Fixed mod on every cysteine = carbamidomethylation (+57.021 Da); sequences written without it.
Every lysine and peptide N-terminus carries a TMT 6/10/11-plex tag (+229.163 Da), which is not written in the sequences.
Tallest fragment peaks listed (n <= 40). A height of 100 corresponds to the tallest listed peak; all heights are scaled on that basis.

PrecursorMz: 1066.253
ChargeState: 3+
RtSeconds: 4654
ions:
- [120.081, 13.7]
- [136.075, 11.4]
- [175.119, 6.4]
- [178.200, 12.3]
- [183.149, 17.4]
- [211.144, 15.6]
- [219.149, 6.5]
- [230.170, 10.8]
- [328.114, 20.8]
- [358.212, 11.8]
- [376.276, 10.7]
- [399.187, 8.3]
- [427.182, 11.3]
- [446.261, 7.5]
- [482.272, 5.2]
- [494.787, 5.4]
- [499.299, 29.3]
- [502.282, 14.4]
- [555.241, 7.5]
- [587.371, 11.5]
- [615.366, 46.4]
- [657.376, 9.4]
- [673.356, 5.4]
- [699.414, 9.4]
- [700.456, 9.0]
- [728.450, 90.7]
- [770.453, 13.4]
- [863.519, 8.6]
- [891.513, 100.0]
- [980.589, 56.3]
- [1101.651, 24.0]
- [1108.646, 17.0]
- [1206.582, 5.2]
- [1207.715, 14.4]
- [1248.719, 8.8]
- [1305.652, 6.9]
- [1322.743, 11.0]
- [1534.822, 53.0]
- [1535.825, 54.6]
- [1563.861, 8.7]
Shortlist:
- ASNLIYPIFVTDVPDDVQPIASLPGVAR [0.99]
PTMs: only the fixed ones; Chemical formula: C144[13C]4H235N34[15N]O43; Calculated monoisotopic mass: 3195.7383 Da; Share of listed intensity explained: 91%; Backbone bonds with an ion: 16 of 27; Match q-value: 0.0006; Protein: Delta-aminolevulinic acid dehydratase (Alad, P10518); Protein positions: 28-55; Observed mass: 3195.737 Da; Specificity: one end was not made by the enzyme; Residues the ladder does not order: A1-N3, P7-I8, V10-D12, P14-D15, P19-I20, S22-L23, P24-A27
Fragment annotation:
  175.119 y1
  499.299 y5
  699.414 y7
  770.453 y8
  980.589 y10
  1108.646 y11
  1207.715 y12
  1322.743 y13
  1534.822 y15
  502.282 b3
  615.366 b4
  728.450 b5
  891.513 b6
  1101.651 b8
  1248.719 b9
  1563.861 b12
  482.272 y5-NH3
  587.371 a4
  700.456 a5
  863.519 a6
  183.149 internal-PI-CO
  211.144 internal-PI
  328.114 internal-PDD
  358.212 internal-PIF
  427.182 internal-DVPD
  555.241 internal-PDDVQ
  673.356 internal-PIFVTD
  120.081 imm(F)
  136.075 imm(Y)
  230.170 tag ion
  1535.825 y15 isotope

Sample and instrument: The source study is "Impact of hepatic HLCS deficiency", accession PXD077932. Organism: Mus musculus. Recorded for this sample: run type: fraction series; material: liver; genotype: Hlcs floxed; time: 24 h fasted; tmt mix: eGFP-injected control and iCre-injected Hlcs liver knockout; fraction: 10. Cleavage enzyme: trypsin. How were the spectra acquired? On Orbitrap Fusion Lumos, using HCD.